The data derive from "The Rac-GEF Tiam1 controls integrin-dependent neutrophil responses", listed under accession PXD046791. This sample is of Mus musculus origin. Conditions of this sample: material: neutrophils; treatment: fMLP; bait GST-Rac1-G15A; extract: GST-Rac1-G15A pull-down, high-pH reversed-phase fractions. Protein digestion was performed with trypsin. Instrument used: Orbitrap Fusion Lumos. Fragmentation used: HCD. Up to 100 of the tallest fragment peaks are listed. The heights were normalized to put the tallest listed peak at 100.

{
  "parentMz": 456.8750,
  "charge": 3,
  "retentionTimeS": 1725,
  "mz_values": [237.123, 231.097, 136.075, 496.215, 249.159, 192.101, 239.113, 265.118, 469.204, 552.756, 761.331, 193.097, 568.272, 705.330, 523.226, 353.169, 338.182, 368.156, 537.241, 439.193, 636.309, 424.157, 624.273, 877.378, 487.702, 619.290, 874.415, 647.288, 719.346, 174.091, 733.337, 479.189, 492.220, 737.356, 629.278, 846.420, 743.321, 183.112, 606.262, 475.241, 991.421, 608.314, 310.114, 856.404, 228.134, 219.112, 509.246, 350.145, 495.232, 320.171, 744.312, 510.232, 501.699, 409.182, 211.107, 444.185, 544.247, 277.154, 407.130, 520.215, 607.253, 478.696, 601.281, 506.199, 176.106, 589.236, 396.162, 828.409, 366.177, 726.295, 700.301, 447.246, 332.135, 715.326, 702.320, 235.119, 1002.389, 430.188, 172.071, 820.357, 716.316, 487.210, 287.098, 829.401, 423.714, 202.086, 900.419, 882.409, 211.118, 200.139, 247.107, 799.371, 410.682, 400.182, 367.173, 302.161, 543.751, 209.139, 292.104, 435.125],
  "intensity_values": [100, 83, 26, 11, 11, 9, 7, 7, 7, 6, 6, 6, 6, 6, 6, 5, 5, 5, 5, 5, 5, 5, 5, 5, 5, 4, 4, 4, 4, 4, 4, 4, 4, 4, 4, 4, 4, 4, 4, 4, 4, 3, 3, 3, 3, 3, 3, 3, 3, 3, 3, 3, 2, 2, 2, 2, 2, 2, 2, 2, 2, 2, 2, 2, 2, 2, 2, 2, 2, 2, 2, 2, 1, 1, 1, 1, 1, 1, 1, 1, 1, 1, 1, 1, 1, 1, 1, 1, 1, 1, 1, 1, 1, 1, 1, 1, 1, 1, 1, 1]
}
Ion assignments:
231.097	y(2) +PD
368.156	y(3) +H
469.204	y(4) +T
568.272	y(5) +V
705.330	y(6) +H
353.169	y(6)^2
820.357	y(7) +D
410.682	y(7)^2
877.378	y(8) +G
439.193	y(8)^2
991.421	y(9) +N
496.215	y(9)^2
552.756	y(10)^2 +L
265.118	b(2) +TY
900.419	b(8)
350.145	y(3)-H2O
430.188	y(8)-H2O^2
487.210	y(9)-H2O^2
487.702	y(9)-NH3^2
543.751	y(10)-H2O^2
544.247	y(10)-NH3^2
247.107	b(2)-H2O
882.409	b(8)-H2O
237.123	a(2)
172.071	internal-NG
200.139	internal-LN-CO
211.118	internal-TH-CO
228.134	internal-LN
235.119	internal-HP
239.113	internal-TH
249.159	internal-YL-CO
277.154	internal-YL
287.098	internal-NGD
310.114	internal-GDH
320.171	internal-HVT-H2O
338.182	internal-HVT
400.182	internal-LNGD
409.182	internal-GDHV
424.157	internal-NGDH
475.241	internal-HVTH
136.075	imm(Y)
Assignment: TYLNGDHVTHPD (99%)
Modifications: none
Formula: C59H85N17O21
Intensity explained: 67%
Backbone bonds with an ion: 9 of 11
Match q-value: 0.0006
Species: Schistosoma japonicum
Observed mass: 1367.603 Da